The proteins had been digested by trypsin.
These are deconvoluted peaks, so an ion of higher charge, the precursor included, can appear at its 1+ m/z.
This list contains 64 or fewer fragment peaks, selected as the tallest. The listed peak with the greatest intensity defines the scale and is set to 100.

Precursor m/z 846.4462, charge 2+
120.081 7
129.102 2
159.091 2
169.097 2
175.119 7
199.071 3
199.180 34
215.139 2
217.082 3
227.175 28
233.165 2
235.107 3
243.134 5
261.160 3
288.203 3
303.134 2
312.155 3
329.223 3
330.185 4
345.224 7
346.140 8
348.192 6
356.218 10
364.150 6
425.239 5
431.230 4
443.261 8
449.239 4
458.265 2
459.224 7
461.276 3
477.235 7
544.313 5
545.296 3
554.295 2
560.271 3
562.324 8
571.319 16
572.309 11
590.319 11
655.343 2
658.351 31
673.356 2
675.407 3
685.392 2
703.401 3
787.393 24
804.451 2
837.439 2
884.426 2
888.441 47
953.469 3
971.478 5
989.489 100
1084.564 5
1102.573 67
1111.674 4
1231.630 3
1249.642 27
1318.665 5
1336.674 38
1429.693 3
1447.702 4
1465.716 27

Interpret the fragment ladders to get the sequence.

Charge 2+ and m/z 846.4462 put the neutral mass of the precursor at 1690.878 Da.

y ions, from the C-terminus, starting at water plus a proton (19.018):
y1 175.119: +156.101 = R
y2 288.203: +113.084 = L/I
y3 345.224: +57.021 = G
y5 571.319: +226.095 = a gap that could be E + P
y6 658.351: +87.032 = S
y7 787.393: +129.042 = E
y8 888.441: +101.048 = T
y9 989.489: +101.048 = T
y10 1102.573: +113.084 = L/I
y11 1249.642: +147.069 = F
y12 1336.674: +87.032 = S
y13 1465.716: +129.042 = E
From the last y ion up to MH+: 226.17 = perhaps L/I + L/I

b series, read from the N-terminus, beginning at a proton (1.007):
b2 227.175: +226.168 = perhaps L/I + L/I
b3 356.218: +129.043 = E
b5 590.319: +234.101 = a gap that could be A + Y, or F + S, or H + P
b6 703.401: +113.082 = L/I
b7 804.451: +101.050 = T

These singly charged ions give only part of the sequence: {226.168}ESFLTTES{226.095}GLR. Leu and Ile weigh the same, so both are written L.

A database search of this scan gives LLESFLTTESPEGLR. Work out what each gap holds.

The gap of 226.168 is LL, calculated 226.168.
The gap of 226.095 is PE, calculated 226.095.
The peptide's calculated mass is 1690.878 Da.

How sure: 99%
Peak labels: y1 (175.119), y2 (288.203), y3 (345.224), y5 (571.319), y6 (658.351), y7 (787.393), y8 (888.441), y9 (989.489), y10 (1102.573), y11 (1249.642), y12 (1336.674), y13 (1465.716), b2 (227.175), b3 (356.218), b5 (590.319), b6 (703.401), b7 (804.451), y5-NH3 (554.295), y9-H2O (971.478), y10-H2O (1084.564), y11-H2O (1231.630), y12-H2O (1318.665), y13-H2O (1447.702), b4-H2O (425.239), b5-H2O (572.309), b6-H2O (685.392), a2 (199.180), a5 (562.324), a6 (675.407), prec-H2O²⁺ (837.439), int ES-H2O (199.071), int LT (215.139), int ES (217.082), int FL-CO (233.165), int SF (235.107), int LE (243.134), int FL (261.160), int ESF-H2O (346.140), int SFL (348.192), int ESF (364.150), int SFLT (449.239), int LESF (477.235), imm(F) (120.081)